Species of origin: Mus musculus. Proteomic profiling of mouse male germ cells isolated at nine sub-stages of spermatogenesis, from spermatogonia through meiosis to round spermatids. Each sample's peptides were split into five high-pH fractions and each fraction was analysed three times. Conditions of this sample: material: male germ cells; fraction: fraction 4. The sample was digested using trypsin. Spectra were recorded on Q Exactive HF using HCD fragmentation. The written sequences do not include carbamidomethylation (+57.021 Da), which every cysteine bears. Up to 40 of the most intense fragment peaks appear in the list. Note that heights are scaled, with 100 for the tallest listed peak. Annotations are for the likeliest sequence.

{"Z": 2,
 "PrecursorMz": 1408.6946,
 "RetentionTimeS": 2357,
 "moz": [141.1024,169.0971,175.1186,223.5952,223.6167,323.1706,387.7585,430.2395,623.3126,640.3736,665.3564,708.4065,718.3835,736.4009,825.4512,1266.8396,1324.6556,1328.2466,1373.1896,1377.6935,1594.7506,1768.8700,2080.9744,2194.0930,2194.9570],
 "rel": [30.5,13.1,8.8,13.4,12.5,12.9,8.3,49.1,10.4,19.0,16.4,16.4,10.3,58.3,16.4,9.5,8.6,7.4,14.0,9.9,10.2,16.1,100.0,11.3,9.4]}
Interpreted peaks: 2080.9744 [y24], 736.4009 [b7], 430.2395 [y4], 141.1024 [a2], 640.3736 [y6], 665.3564 [internal-PPQTQL], 825.4512 [y9], 708.4065 [a7], 1768.8700 [y20], 1373.1896 [y30^2], 169.0971 [b2], 323.1706 [internal-PPQ], 2194.0930 [y25], 623.3126 [b6], 718.3835 [b7-18], 175.1186 [y1], 1324.6556 [y29^2]
Candidate: APPQTQLPSGASSGTGSASATHGGAPLPGTR, 90%
Calculated monoisotopic mass: 2815.3849 Da | Bond coverage: 9 of 30 | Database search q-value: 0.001 | Order not shown by the fragments: P3-Q6, P8-A11, S12-H22, G23-A25, P26-L27, P28-T30